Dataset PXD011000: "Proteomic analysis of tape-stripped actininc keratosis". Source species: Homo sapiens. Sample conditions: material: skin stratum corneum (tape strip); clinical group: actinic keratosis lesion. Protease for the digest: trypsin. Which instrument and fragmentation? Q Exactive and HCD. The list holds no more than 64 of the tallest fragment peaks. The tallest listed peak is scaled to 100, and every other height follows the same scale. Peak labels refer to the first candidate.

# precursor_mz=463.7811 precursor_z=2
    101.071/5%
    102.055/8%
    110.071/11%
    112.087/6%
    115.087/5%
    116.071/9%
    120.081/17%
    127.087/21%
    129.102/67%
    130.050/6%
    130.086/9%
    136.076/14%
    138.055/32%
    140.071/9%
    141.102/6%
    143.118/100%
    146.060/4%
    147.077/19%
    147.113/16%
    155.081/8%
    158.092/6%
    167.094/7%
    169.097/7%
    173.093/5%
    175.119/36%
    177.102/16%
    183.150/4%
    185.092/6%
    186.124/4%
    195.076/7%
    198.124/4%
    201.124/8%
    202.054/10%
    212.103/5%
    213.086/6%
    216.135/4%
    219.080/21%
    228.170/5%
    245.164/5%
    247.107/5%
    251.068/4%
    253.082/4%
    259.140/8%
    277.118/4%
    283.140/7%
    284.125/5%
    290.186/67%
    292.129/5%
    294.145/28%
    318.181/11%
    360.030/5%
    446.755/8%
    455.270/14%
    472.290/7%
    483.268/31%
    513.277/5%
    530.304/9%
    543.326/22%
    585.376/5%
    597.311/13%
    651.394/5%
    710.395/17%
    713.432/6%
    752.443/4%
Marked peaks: y_1 (175.119), b_3 (455.270), y_2-NH3 (259.140), y_4 (472.290), y_6 (713.432), y_1-NH3 (158.092), immonium R-NH3 (112.087), y_5 (585.376), immonium Q (101.071), b_5 (651.394), b_6 (752.443)
Suggested sequence: (cam)-RQLPVTR
Chance of being right: 30%
Other possibilities: other (70%)